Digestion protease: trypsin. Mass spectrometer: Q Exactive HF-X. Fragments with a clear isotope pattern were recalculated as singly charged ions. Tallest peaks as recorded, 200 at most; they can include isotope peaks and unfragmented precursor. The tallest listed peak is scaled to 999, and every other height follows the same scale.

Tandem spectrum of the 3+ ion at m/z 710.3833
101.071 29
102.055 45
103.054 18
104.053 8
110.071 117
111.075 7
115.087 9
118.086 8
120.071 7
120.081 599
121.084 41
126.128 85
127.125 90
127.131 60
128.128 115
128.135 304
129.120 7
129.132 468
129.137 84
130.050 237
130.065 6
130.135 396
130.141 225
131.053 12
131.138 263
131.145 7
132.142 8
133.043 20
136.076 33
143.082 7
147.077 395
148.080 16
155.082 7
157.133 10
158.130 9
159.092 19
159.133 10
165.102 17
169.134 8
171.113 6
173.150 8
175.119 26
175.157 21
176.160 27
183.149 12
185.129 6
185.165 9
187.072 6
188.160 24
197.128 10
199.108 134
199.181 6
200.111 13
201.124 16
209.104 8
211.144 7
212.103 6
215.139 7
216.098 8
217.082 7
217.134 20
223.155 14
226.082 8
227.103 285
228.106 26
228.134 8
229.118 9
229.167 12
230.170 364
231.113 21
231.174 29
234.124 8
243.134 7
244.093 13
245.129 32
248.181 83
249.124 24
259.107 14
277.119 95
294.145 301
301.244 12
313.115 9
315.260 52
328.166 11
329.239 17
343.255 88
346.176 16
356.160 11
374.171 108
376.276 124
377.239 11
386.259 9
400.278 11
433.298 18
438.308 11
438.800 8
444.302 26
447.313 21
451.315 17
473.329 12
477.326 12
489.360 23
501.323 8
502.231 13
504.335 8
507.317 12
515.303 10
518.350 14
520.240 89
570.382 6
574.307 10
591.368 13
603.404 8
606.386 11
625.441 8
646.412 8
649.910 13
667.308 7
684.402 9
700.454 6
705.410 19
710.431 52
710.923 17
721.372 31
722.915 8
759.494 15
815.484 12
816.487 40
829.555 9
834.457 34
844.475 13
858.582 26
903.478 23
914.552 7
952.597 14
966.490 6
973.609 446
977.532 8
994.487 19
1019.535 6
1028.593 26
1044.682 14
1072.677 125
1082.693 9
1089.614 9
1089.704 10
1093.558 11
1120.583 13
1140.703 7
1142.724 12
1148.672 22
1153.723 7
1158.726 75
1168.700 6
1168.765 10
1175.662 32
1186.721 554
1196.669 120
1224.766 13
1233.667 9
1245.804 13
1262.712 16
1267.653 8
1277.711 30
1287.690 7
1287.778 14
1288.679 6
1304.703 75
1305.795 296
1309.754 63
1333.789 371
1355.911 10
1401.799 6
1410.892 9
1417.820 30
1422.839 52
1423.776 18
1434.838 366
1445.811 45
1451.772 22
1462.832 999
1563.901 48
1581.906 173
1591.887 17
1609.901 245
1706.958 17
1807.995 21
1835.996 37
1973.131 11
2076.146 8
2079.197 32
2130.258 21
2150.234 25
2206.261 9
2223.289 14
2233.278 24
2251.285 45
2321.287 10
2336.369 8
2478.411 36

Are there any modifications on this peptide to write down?
Yes: a TMT 6/10/11-plex tag on the N-terminus and a TMT 6/10/11-plex tag on K4.

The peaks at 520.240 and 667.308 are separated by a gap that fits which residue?
The spacing comes out at 147.068. That corresponds to phenylalanine (F), residue mass 147.068.

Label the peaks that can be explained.
b9 (1462.832); imm F (120.081); b7 (1186.721); tag reporter (129.132); b5 (973.609); tag reporter (130.135); y1 (147.077); b8 (1333.789); a9 (1434.838); cleaved tag (230.170); tag reporter (128.135); y2 (294.145); a8 (1305.795); internal PE (227.103); tag reporter (131.138); b10 (1609.901); tag reporter (130.141); a10 (1581.906); internal PE-CO (199.108); b6 (1072.677); tag reporter (128.128); internal EFP (374.171); y2-NH3 (277.119); tag reporter (127.125); y4 (520.240); b1 (343.255); tag reporter (126.128); tag reporter (129.137); a7 (1158.726); tag reporter (127.131); a1 (315.260); imm E (102.055); b9-NH3 (1445.811); imm F isotope (121.084); b12 (1835.996); internal FP (245.129); imm Q (101.071); cleaved tag isotope (231.174); b4 (858.582); internal PE isotope (228.106); b2 (444.302); a12 (1807.995); internal FP-CO (217.134); b10-H2O (1591.887); b11 (1706.958); y1 isotope (148.080); a6 (1044.682); y4-H2O (502.231); internal PE-CO isotope (200.111); a3 (473.329); internal EFP-H2O (356.160); b3 (501.323); tag reporter isotope (132.142); b9-H2O 2+ (722.915); y5 (667.308); tag reporter (131.145); b7-H2O (1168.700)

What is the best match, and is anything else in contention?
{"(+229.16)-LTGK(+229.16)DVNFEFPEFQ": "very high, 99%"}

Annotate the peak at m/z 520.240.
m/z 520.240 is y4: the last 4 residues (PEFQ), charge 1+.

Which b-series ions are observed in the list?
b1, b2, b3, b4, b5, b6, b7, b8, b9, b10, b11 and b12.

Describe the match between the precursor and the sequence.
Computed m/z 710.3822, giving +1.6 ppm error.

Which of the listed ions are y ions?
y1, y2, y4 and y5.